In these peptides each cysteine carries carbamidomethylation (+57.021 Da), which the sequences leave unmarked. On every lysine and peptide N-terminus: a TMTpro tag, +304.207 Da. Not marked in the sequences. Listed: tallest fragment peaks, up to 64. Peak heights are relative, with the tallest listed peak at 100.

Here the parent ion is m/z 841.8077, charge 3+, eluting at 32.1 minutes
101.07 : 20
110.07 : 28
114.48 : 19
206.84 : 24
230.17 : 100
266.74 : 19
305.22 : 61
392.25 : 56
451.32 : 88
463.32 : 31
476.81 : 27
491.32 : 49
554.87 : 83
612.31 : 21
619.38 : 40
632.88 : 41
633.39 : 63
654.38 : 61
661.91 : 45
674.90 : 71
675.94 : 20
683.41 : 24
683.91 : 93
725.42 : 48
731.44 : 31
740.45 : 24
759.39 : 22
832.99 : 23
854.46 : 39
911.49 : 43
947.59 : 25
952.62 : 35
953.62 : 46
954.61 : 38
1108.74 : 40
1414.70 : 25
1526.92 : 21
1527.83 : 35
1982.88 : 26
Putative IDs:
1. SVYAEGFDGANPQKK (very strong, 99%)
Modified residues: only the fixed ones
Molecular formula: C95[13C]21H182N22[15N]6O33
Calculated monoisotopic mass: 2522.3951 Da
Explained intensity: 40%
Bond coverage: 9 of 14
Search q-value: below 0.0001
Protein: Elongator complex protein 4 (Elp4, Q9ER73)
Residues: 232-246
Precursor neutral mass: 2522.401 Da
Order not shown by the fragments: F7-D8, G9-N11, P12-K14
Peak identities:
101.07 : 20 <imm Q>
110.07 : 28 <?>
114.48 : 19 <?>
206.84 : 24 <?>
230.17 : 100 <?>
266.74 : 19 <?>
305.22 : 61 <tag ion>
392.25 : 56 <b1>
451.32 : 88 <y1>
463.32 : 31 <a2>
476.81 : 27 <?>
491.32 : 49 <b2>
554.87 : 83 <y4^2+>
612.31 : 21 <?>
619.38 : 40 <?>
632.88 : 41 <?>
633.39 : 63 <?>
654.38 : 61 <b3>
661.91 : 45 <?>
674.90 : 71 <?>
675.94 : 20 <y7^2+>
683.41 : 24 <?>
683.91 : 93 <?>
725.42 : 48 <b4>
731.44 : 31 <?>
740.45 : 24 <?>
759.39 : 22 <?>
832.99 : 23 <?>
854.46 : 39 <b5>
911.49 : 43 <b6>
947.59 : 25 <?>
952.62 : 35 <?>
953.62 : 46 <?>
954.61 : 38 <?>
1108.74 : 40 <y4>
1414.70 : 25 <?>
1526.92 : 21 <?>
1527.83 : 35 <?>
1982.88 : 26 <?>

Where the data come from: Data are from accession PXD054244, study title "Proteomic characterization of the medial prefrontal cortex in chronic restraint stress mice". The sample under study is from Mus musculus. Conditions of this sample: material: medial prefrontal cortex. Digest: trypsin. Instrument used: Orbitrap Fusion Lumos.